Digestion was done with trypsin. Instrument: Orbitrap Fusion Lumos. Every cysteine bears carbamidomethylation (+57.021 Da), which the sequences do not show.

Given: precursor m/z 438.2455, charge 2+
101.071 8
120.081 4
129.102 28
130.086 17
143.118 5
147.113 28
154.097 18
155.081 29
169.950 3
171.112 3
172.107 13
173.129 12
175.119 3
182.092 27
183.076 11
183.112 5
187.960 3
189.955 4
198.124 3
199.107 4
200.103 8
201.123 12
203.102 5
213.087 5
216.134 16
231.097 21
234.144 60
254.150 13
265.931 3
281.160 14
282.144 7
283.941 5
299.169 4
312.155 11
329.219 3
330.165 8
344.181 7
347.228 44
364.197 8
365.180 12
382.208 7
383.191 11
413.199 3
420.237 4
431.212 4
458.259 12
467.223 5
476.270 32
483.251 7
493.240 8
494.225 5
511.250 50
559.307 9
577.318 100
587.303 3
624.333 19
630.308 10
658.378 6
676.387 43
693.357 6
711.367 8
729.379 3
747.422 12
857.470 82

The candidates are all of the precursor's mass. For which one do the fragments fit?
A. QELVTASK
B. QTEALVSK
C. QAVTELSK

C. Compare the matched b and y ions: 4 for A, 4 for B and 10 for C.

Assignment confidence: 99%
Fragment assignments: 101.071 = a1 | 129.102 = y1-H2O | 130.086 = y1-NH3 | 143.118 = internal-AV-CO | 147.113 = y1 | 171.112 = internal-AV | 172.107 = a2 | 173.129 = internal-VT-CO | 182.092 = b2-H2O | 183.076 = b2-NH3 | 183.112 = internal-VT-H2O | 200.103 = b2 | 201.123 = internal-VT | 203.102 = internal-TE-CO | 213.087 = internal-TE-H2O | 216.134 = y2-H2O | 231.097 = internal-TE | 234.144 = y2 | 281.160 = b3-H2O | 282.144 = b3-NH3 | 299.169 = b3 | 312.155 = internal-VTE-H2O | 329.219 = y3-H2O | 330.165 = internal-VTE | 344.181 = internal-TEL | 347.228 = y3 | 382.208 = b4-H2O | 383.191 = b4-NH3 | 431.212 = internal-TELS | 458.259 = y4-H2O | 476.270 = y4 | 511.250 = b5-H2O | 559.307 = y5-H2O | 577.318 = y5 | 624.333 = b6-H2O | 658.378 = y6-H2O | 676.387 = y6 | 711.367 = b7-H2O | 729.379 = b7 | 747.422 = y7